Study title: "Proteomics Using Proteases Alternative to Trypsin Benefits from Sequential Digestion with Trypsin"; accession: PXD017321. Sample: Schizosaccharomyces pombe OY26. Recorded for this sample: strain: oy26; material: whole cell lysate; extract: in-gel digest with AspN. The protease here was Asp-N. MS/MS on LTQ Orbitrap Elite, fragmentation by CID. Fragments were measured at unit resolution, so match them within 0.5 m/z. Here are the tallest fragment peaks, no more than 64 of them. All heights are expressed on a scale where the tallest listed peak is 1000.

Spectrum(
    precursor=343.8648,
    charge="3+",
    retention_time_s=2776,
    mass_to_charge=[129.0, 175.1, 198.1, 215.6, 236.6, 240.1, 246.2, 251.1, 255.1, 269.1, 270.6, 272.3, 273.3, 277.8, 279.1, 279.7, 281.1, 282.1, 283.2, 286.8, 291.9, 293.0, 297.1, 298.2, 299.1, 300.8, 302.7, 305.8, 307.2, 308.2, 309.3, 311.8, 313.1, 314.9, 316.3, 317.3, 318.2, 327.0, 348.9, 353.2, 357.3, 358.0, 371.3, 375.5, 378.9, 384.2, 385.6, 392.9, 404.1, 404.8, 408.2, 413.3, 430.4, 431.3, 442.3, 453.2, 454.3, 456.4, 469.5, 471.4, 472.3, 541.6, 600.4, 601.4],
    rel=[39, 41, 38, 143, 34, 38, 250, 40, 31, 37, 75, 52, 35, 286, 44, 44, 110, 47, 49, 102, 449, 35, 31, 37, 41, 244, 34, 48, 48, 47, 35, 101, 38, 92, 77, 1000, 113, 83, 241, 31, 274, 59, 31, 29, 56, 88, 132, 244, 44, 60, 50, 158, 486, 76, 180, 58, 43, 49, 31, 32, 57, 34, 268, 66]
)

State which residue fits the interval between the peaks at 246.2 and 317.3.
The spacing comes out at 71.1. That corresponds to alanine (A), residue mass 71.0.

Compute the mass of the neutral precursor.
Neutral mass = 3 × (m/z − 1.00728) = 1028.573 Da.

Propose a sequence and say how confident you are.
DRISQLAAR (prob. 0.99)

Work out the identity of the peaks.
317.3: y3, 430.4: y4, 291.9: b5-H2O++, 357.3: a3 or b6++, 600.4: b5, 246.2: y2, 300.8: b5++, 392.9: b7++, 413.3: y4-NH3, 215.6: y4++, 431.3: y4 isotope, 601.4: b5 isotope, 472.3: b4, 272.3: b2, 279.7: y5++

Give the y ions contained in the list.
y2, y3, y4 and y5.

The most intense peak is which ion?
At m/z 317.3 the ion is y3, which denotes the last 3 residues (AAR), charge 1+.

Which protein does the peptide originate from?
Coatomer subunit beta (sec26, Q9UUF7), residues 299 to 307.

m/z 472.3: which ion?
What appears at m/z 472.3 is b4, namely the first 4 residues (DRIS), charge 1+.